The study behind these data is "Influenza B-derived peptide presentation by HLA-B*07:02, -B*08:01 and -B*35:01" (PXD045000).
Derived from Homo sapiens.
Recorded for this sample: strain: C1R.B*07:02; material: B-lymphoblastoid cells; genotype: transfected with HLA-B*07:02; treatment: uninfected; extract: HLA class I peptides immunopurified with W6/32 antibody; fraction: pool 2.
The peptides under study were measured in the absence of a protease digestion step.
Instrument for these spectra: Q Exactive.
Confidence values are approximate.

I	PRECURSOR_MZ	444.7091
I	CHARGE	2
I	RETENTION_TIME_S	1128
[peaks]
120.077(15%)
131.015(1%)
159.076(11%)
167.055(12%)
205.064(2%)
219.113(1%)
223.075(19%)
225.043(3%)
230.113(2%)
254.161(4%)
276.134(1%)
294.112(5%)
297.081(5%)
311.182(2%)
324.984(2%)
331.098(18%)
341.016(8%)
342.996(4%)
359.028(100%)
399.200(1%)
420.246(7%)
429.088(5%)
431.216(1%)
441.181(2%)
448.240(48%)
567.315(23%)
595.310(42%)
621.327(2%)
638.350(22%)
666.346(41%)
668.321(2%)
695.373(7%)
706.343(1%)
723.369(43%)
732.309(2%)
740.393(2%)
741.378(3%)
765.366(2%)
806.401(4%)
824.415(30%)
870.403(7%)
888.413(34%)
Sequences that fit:
- RPGHFAGM[Oxidation] | almost certain, 99%
Modifications: oxidation on M8
Elemental formula: C38H57N13O10S
Theoretical neutral mass: 887.4072 Da
Matched intensity: 58%
From protein: Monoglyceride lipase (MGLL, Q99685)
Order taken from the database: none
Assignments: 223.08 = y2; 294.11 = y3; 441.18 = y4; 732.31 = y7; 254.16 = b2; 311.18 = b3; 448.24 = b4; 595.31 = b5; 666.35 = b6; 723.37 = b7; 159.08 = y2-CH4SO; 205.06 = y2-H2O; 230.11 = y3-CH4SO; 431.22 = b4-NH3; 706.34 = b7-NH3; 420.25 = a4; 567.32 = a5; 638.35 = a6; 695.37 = a7; 888.41 = precursor; 276.13 = internal FAG